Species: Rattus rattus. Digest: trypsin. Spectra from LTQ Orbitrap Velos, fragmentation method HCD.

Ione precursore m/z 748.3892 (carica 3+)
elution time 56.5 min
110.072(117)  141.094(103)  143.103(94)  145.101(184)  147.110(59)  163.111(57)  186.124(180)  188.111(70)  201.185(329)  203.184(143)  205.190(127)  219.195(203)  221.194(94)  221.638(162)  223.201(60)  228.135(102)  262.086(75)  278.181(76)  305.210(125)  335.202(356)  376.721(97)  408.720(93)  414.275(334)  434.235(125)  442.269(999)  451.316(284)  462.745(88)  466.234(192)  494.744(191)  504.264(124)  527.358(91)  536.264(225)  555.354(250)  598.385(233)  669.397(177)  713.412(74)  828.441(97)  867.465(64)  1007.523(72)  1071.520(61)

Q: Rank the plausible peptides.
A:
  [iTRAQ8plex]-HINM[Oxidation]DGTINVDDFK[iTRAQ8plex] (0.99)

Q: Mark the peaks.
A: 110.072 (immonium H), 221.638 (b1²⁺), 228.135 (int. IN), 262.086 (int. NM[Oxidation]), 278.181 (b2²⁺), 305.210 (whole tag), 335.202 (b3²⁺), 408.720 (b4²⁺), 414.275 (a1), 442.269 (b1), 451.316 (y1), 466.234 (b5²⁺), 494.744 (b6²⁺), 527.358 (a2), 536.264 (b7-H2O²⁺), 555.354 (b2), 598.385 (y2), 669.397 (b3), 713.412 (y3), 828.441 (y4), 867.465 (b5-CH4SO), 1071.520 (b7-H2O)